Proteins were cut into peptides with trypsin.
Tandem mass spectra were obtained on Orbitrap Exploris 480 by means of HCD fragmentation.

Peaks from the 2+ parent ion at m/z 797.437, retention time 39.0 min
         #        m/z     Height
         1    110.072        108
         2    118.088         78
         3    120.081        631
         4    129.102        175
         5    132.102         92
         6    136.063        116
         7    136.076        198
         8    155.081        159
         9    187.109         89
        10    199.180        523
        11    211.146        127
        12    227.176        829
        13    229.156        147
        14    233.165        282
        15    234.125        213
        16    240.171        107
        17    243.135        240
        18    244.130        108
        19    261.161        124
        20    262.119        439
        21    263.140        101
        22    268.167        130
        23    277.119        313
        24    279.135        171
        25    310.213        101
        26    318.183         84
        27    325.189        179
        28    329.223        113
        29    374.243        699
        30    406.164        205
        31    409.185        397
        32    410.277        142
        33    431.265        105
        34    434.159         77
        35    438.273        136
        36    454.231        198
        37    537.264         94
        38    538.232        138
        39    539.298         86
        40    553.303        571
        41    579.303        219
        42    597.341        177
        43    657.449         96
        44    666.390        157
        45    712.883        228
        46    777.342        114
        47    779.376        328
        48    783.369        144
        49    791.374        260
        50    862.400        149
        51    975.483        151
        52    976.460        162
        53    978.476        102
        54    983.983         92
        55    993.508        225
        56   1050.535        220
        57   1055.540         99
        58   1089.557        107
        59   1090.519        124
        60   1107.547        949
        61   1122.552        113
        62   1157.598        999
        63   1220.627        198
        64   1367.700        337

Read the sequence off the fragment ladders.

The precursor has m/z 797.437 and charge 2+, which gives a neutral mass of 1592.859 Da.

y series | from C-terminus | start H2O + H+ (19.018):
y1 132.102: +113.084 = L/I
y ion 553.303: +421.201 = residues not identified by this step
y ion 783.369: +230.066 = a mass that would fit D + D
y ion 993.508: +210.139 = a gap consistent with L/I + P
y ion 1050.535: +57.027 = G
y ion 1107.547: +57.012 = G
y ion 1220.627: +113.080 = L/I
y ion 1367.700: +147.073 = F
MH+ - last y ion: 226.17 = a mass that would fit L/I + L/I

b series | from N-terminus | start H+ (1.007):
b2 227.176: +226.169 = a mass that would fit L/I + L/I
b3 374.243: +147.067 = F

Result: <gap 226.169>FLGG<gap 210.139><gap 230.066><gap 421.201>L, incomplete where a mass is shown. Any L could be I.

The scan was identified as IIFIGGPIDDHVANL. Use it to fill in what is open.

226.169 = II (calculated 226.168)
210.139 = PI (calculated 210.137)
230.066 = DD (calculated 230.054)
421.201 = HVAN (calculated 421.207)
Total: 1592.856 Da calculated, 1592.859 Da from the precursor.

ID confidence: very strong, 99%
Fragment assignments:
mz,ion
1107.55,y11
227.18,b2
374.24,b3
120.08,immonium F
553.30,y5
199.18,a2
1367.70,y13
233.17,int IF-CO
993.51,y9
1050.54,y10
1220.63,y12
325.19,int IGGP
976.46,y9-NH3
155.08,int GP
975.48,y9-H2O
783.37,y7
268.17,int GPI
211.15,int PI
1090.52,y11-NH3
261.16,int IF
110.07,immonium H
431.27,int IFIG
132.10,y1
318.18,int FIG